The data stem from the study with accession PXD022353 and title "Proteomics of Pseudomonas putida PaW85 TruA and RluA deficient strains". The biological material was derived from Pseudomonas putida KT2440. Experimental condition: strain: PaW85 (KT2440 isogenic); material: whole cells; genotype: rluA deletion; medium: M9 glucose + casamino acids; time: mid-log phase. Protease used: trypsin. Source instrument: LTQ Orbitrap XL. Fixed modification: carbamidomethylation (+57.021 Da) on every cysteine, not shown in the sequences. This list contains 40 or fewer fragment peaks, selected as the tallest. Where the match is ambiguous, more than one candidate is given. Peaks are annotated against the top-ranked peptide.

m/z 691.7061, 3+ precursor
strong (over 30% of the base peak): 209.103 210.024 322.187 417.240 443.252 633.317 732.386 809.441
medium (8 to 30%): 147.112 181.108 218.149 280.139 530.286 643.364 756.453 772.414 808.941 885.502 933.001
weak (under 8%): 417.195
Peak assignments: y1 = 147.112, y2 = 218.149, y4 = 417.240, y6 = 633.317, y7 = 732.386, y14^2+ = 772.414, y17^2+ = 933.001, b2 = 209.103, b3 = 280.139, b4 = 417.195, b5 = 530.286, b6 = 643.364, b6^2+ = 322.187, b7 = 756.453, b8 = 885.502, b8^2+ = 443.252, a2 = 181.108
Peptide matches:
- HAAHILIEVNDKVTDAQAK (prob. 99%)
PTMs: none
Monoisotopic mass: 2072.1015 Da
Bonds covered: 12 of 18
Organism: Pseudomonas putida
Observed mass: 2072.096 Da
Stretches of unproven order: H1-A2, V9-K12, T14-D15, A16-Q17